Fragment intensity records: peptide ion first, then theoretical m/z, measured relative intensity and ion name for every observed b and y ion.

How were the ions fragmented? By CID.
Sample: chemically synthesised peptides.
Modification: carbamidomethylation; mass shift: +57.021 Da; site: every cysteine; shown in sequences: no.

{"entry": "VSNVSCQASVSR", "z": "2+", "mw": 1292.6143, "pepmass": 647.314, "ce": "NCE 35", "moz": [262.1510,301.1506,361.2194,400.2191,404.1925,448.2514,487.2511,497.2427,519.2885,554.2642,597.7802,775.3403,807.3777,846.3774,894.4098,933.4095,993.4782,1032.4779,1107.5211,1119.5099], "I": [18.0,12.0,10.0,24.0,1.0,25.0,6.0,2.0,17.0,21.0,7.0,6.0,23.0,13.0,100.0,3.0,12.0,6.0,4.0,4.0], "annotation": ["y2","b3","y3","b4","y7++","y4","b5","y9++","y5","y10++","y11++","b7","y7","b8","y8","b9","y9","b10","y10","b11"]}

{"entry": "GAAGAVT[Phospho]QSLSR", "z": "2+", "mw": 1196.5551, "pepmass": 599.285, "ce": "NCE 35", "moz": [175.1190,200.1030,257.1244,262.1510,328.1616,375.2350,386.1735,427.2299,435.7077,462.2671,471.2262,499.7370,535.2555,570.7740,590.3256,736.3026,771.3397,823.3346,870.4081,936.4186,941.4452,998.4667,1023.4507,1069.5038], "I": [6.0,5.0,7.0,39.0,29.0,22.0,4.0,28.0,3.0,58.0,4.0,31.0,56.0,16.0,100.0,14.0,51.0,7.0,30.0,16.0,11.0,12.0,7.0,3.0], "annotation": ["y1","b3","b4","y2","b5","y3","y6++","b6","y7++","y4","y8++","y9++","y10++","y11++","y5","b8","y6","b9","y7","b10","y8","y9","b11","y10"]}

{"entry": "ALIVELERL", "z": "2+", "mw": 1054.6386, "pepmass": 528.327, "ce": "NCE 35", "moz": [185.1284,288.2030,298.2125,397.2809,417.2456,436.2660,462.7793,492.8080,639.4076,659.3723,758.4407,768.4502,871.5247,924.5513], "I": [9.0,10.0,16.0,14.0,19.0,18.0,100.0,3.0,9.0,36.0,36.0,7.0,19.0,12.0], "annotation": ["b2","y2","b3","b4","y3","y7++","b8++","y8++","b6","y5","y6","b7","y7","b8"]}

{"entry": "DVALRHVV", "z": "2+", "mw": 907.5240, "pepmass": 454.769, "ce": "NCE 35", "moz": [215.1026,217.1547,286.1397,312.2030,346.6956,347.7216,354.2136,396.2298,397.2558,399.2238,510.3147,555.3250,623.3987,692.3839,694.4359,791.4523], "I": [16.0,8.0,10.0,3.0,38.0,48.0,4.0,100.0,33.0,2.0,15.0,7.0,18.0,57.0,45.0,3.0], "annotation": ["b2","y2","b3","y5++","b6++","y6++","y3","b7++","y7++","b4","y4","b5","y5","b6","y6","b7"]}

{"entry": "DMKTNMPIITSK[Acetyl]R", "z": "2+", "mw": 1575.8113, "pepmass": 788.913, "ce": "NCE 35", "moz": [345.2245,375.1697,428.7662,432.2565,476.2173,533.3042,573.2883,590.2603,601.8317,616.8043,646.3882,665.8792,701.8571,721.3008,731.3995,759.4723,818.3535,856.5251,931.4376,987.5656,1044.5216,1101.6085,1145.5693,1202.6561,1232.6013,1330.7511,1402.7069], "I": [2.0,4.0,3.0,15.0,8.0,20.0,7.0,8.0,2.0,6.0,16.0,40.0,3.0,33.0,65.0,5.0,2.0,100.0,7.0,31.0,11.0,32.0,2.0,54.0,2.0,3.0,4.0], "annotation": ["y2","b3","y7++","y3","b4","y4","b10++","b5","y10++","b11++","y5","y11++","b12++","b6","y12++","y6","b7","y7","b8","y8","b9","y9","b10","y10","b11","y11","b12"]}

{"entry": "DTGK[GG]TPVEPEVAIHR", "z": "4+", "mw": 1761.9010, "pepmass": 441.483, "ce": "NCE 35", "moz": [217.0819,248.6532,274.4925,298.1874,309.1481,312.1779,382.8804,407.2087,411.2350,416.5629,471.7300,475.7563,496.2990,497.2756,516.2413,525.2905,530.2704,573.8170,595.3674,617.2889,624.3408,726.3724,821.4628], "I": [9.0,2.0,7.0,3.0,4.0,3.0,28.0,4.0,39.0,8.0,3.0,10.0,5.0,7.0,100.0,4.0,1.0,23.0,1.0,4.0,4.0,1.0,1.0], "annotation": ["b2","y4++","y7+++","y5++","b5++","y2","y10+++","b7++","y7++","y11+++","b8++","y8++","y4","y12+++","b4","y9++","b14+++","y10++","y5","b5","y11++","b13++","y7"]}

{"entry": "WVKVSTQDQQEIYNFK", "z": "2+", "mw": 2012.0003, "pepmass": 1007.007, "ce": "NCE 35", "moz": [294.1812,408.2242,414.2500,513.3184,536.7747,571.2875,600.3504,656.8120,665.3253,684.3715,701.3981,721.8674,800.3861,813.4141,829.4567,860.4205,864.4336,913.9678,933.9547,941.4727,944.4836,1069.5312,1072.5422,1184.5582,1200.6007,1312.6168,1329.6433,1413.6644,1442.7274,1500.6965,1599.7649,1605.7908,1719.8336,1727.8599,1866.9021], "I": [3.0,9.0,6.0,27.0,1.0,28.0,6.0,2.0,2.0,13.0,3.0,2.0,3.0,8.0,9.0,3.0,100.0,6.0,8.0,12.0,31.0,28.0,5.0,23.0,6.0,14.0,9.0,17.0,27.0,62.0,28.0,13.0,6.0,4.0,2.0], "annotation": ["y2","y3","b3","b4","b9++","y4","b5","y10++","b11++","y5","b6","b12++","y13++","y6","b7","b14++","y14++","y15++","b15++","y7","b8","y8","b9","y9","b10","y10","b11","y11","b12","y12","y13","b13","b14","y14","b15"]}